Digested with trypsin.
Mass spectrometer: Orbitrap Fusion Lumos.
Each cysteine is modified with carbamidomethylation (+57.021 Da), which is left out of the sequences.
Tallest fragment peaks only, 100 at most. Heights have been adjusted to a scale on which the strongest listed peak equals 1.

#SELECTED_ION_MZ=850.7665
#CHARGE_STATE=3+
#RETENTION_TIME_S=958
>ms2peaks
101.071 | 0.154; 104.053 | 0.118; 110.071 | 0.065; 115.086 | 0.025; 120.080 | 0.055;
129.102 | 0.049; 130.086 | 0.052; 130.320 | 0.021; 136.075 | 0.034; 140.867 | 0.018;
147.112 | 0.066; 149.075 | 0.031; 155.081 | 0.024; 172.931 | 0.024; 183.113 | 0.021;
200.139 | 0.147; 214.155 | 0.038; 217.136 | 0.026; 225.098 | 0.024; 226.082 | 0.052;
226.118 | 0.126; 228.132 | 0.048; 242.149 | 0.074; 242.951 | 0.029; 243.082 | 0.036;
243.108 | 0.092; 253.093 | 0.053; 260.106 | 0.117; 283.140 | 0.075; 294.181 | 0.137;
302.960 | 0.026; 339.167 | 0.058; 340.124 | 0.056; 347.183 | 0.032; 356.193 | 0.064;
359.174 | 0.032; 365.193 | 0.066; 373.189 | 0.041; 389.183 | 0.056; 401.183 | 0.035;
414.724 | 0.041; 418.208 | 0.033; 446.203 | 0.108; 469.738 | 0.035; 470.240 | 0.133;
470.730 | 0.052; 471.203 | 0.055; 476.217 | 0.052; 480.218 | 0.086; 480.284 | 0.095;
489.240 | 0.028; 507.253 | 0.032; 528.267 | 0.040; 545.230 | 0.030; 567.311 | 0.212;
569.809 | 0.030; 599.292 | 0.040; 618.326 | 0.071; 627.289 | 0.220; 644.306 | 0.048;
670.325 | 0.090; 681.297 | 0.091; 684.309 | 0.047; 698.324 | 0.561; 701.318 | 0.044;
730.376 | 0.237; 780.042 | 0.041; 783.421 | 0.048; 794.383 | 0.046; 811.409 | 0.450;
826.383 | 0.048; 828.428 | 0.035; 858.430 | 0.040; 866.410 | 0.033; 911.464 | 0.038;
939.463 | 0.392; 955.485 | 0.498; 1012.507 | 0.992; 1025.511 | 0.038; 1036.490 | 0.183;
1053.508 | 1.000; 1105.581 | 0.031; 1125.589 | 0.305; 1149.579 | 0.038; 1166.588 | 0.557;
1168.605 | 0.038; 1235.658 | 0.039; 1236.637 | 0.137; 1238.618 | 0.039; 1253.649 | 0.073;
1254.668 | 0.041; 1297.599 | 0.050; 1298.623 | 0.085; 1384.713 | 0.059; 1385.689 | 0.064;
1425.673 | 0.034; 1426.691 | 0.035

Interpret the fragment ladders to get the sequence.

A neutral mass of 2549.278 Da follows from the precursor at m/z 850.7665 with charge 3+.

y series, reading in from the C-terminus, initial value water plus a proton (19.018):
y1 147.112: +128.094 = K
y2 294.181: +147.069 = F
y4 480.284: +186.103 = a gap that fits S + V (order open)
y5 567.311: +87.027 = S
y6 730.376: +163.065 = Y
y7 858.430: +128.054 = Q
y8 955.485: +97.055 = P
y9 1012.507: +57.022 = G
y10 1125.589: +113.082 = L/I
y11 1253.649: +128.060 = Q
Final y -> MH+: 1296.64 = unidentified residues

We read the b series from the N-terminus, starting from a proton (1.007):
b2 228.132: +227.125 = a gap that fits A + R, or L/I + N, or Q + V (order open)
b3 365.193: +137.061 = H
b4 480.218: +115.025 = D
b5 627.289: +147.071 = F
b6 698.324: +71.035 = A
b7 811.409: +113.085 = L/I
b8 939.463: +128.054 = Q
b9 1053.508: +114.045 = N
b10 1166.588: +113.080 = L/I
b12 1425.673: +259.085 = a gap that fits C(+57.02) + V, or M + Q (order open)

Given the precursor mass, the b ion at 1166.588 and the y ion at 1253.649 break bonds that are 131.06 apart: M

What the steps support is [227.125]HDFALQNLMQLGPQYS[186.103]FK; they leave the rest open. Each L may be isoleucine.

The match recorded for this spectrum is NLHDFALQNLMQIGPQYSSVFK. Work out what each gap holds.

- NL: calculated 227.127, observed 227.125
- SV: calculated 186.100, observed 186.103
The peptide's calculated mass is 2549.274 Da.

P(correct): 0.99
Fragment ions: 101.07: imm. Q; 104.05: imm. M; 110.07: imm. H; 120.08: imm. F; 129.10: y(1)-18; 130.09: y(1)-17; 136.08: imm. Y; 147.11: y(1); 155.08: int(GP); 200.14: a(2); 214.16: int(LQ-28); 225.10: int(HD-28); 226.12: int(PQ); 228.13: b(2); 242.15: int(LQ); 243.11: int(QN); 253.09: int(HD); 260.11: int(MQ); 283.14: int(GPQ); 294.18: y(2); 347.18: b(3)-18; 356.19: int(LQN); 359.17: int(NLM); 365.19: b(3); 373.19: int(LMQ); 389.18: int(PQY); 446.20: int(GPQY); 469.74: y(8)-17^2+; 470.24: b(8)^2+; 480.22: b(4); 480.28: y(4); 567.31: y(5); 599.29: a(5); 618.33: y(11)-18^2+; 627.29: b(5); 670.33: a(6); 681.30: b(6)-17; 698.32: b(6); 730.38: y(6); 794.38: b(7)-17; 811.41: b(7); 858.43: y(7); 939.46: b(8); 955.49: y(8); 1012.51: y(9); 1025.51: a(9); 1036.49: b(9)-17; 1053.51: b(9); 1125.59: y(10); 1149.58: b(10)-17; 1166.59: b(10); 1236.64: y(11)-17; 1253.65: y(11); 1425.67: b(12)